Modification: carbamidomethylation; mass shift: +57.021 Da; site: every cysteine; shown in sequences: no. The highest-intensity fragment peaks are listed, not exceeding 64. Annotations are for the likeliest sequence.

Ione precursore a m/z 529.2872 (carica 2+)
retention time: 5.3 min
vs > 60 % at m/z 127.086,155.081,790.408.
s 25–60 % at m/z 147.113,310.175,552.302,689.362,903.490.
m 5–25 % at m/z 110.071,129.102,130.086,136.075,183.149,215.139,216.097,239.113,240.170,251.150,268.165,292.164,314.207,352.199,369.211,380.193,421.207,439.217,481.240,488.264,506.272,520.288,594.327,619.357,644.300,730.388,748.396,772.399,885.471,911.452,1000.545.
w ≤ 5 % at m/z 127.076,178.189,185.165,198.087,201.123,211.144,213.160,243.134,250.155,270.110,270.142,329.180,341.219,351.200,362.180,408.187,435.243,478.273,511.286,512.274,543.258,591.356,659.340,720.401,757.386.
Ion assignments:
* 147.113 = y_1 +K
* 310.175 = y_2 +Y
* 439.217 = y_3 +E
* 552.302 = y_4 +L
* 689.362 = y_5 +H
* 790.408 = y_6 +T
* 903.490 = y_7 +I
* 1000.545 = y_8 +P
* 155.081 = b_2 +GP
* 268.165 = b_3 +I
* 369.211 = b_4 +T
* 506.272 = b_5 +H
* 619.357 = b_6 +L
* 748.396 = b_7 +E
* 911.452 = b_8 +Y
* 129.102 = y_1-H2O
* 130.086 = y_1-NH3
* 292.164 = y_2-H2O
* 421.207 = y_3-H2O
* 772.399 = y_6-H2O
* 250.155 = b_3-H2O
* 351.200 = b_4-H2O
* 488.264 = b_5-H2O
* 730.388 = b_7-H2O
* 127.086 = a_2
* 240.170 = a_3
* 341.219 = a_4
* 478.273 = a_5
* 591.356 = a_6
* 720.401 = a_7
* 183.149 = int(PI-CO)
* 211.144 = int(PI)
* 215.139 = int(IT)
* 239.113 = int(TH)
* 243.134 = int(LE)
* 251.150 = int(HL)
* 352.199 = int(ITH)
* 362.180 = int(HLE-H2O)
* 380.193 = int(HLE)
* 481.240 = int(THLE)
* 543.258 = int(HLEY)
* 110.071 = imm. H
* 136.075 = imm. Y
Putative IDs:
1. GPITHLEYK: 99%
Mods: none; Error: -0.5 ppm; Explained intensity: 89%; Bonds covered: 8 of 8; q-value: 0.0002; Precursor neutral mass: 1056.560 Da; Residues whose order the peaks leave open: none

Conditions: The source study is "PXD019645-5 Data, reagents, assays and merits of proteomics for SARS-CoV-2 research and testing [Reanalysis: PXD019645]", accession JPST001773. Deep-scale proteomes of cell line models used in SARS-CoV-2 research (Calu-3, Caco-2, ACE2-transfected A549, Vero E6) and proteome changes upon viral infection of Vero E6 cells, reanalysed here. Proteins were digested with trypsin. Instrument | Orbitrap Fusion Lumos.